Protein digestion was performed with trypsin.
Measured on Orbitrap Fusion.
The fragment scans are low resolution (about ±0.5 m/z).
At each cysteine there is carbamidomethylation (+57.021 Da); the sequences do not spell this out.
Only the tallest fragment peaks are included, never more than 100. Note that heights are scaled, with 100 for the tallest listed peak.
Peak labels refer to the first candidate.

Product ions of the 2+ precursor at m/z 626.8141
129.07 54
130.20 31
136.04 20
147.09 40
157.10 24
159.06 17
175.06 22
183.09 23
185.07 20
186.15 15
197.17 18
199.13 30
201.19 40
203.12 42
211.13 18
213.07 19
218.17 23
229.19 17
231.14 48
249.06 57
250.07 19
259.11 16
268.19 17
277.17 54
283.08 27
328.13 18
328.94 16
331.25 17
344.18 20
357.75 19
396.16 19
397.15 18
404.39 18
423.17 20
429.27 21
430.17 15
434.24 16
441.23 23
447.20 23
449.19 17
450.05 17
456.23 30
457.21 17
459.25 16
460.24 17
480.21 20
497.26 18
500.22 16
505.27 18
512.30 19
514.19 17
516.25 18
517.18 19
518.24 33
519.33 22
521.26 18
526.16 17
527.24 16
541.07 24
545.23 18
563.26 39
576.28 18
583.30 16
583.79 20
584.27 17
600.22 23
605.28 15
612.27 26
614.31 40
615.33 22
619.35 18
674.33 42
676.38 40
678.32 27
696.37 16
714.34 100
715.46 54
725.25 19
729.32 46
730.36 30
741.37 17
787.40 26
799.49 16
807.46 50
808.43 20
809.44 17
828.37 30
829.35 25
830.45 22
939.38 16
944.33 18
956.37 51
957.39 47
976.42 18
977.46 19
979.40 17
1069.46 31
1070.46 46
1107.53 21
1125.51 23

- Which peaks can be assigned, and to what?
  {"147.09": "y1+ +K", "218.17": "y2+ +A", "447.20": "y4+ +QT", "518.24": "y5+ +A", "714.34": "y7+ +PV", "357.75": "y7++", "976.42": "y9+ +FD", "277.17": "b2+ +FE", "129.07": "y1-H2O+", "259.11": "b2-H2O+", "521.26": "b4-H2O+", "249.06": "a2+", "396.16": "a3+", "715.46": "y7+ isotope"}

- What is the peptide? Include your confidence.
  FEFDPVAQTAK, 0.99

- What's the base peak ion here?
  The peak at m/z 714.34 is y7+: the last 7 residues (PVAQTAK), charge 1+.

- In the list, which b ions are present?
  b2.

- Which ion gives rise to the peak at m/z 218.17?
  m/z 218.17 represents y2+, namely the last 2 residues (AK), charge 1+.